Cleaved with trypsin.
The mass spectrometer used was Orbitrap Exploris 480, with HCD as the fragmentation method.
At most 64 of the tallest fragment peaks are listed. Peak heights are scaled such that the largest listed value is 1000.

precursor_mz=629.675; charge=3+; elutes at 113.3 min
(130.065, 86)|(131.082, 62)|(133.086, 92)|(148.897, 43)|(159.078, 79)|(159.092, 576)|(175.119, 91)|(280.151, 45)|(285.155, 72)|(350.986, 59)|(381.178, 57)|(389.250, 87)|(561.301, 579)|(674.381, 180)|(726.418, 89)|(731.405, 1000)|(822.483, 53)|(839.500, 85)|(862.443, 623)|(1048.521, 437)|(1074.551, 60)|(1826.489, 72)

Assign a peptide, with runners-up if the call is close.
1) SAIGLGNLLWMGIGDTIR [99%]

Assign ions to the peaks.
175.12 [y1], 389.25 [y3], 561.30 [y5], 674.38 [y6], 731.41 [y7], 862.44 [y8], 1048.52 [y9], 159.08 [b2], 726.42 [b8], 839.50 [b9], 822.48 [b9-NH3], 131.08 [a2], 285.16 [int LGN], 159.09 [immonium W]

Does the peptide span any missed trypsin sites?
Count: 0.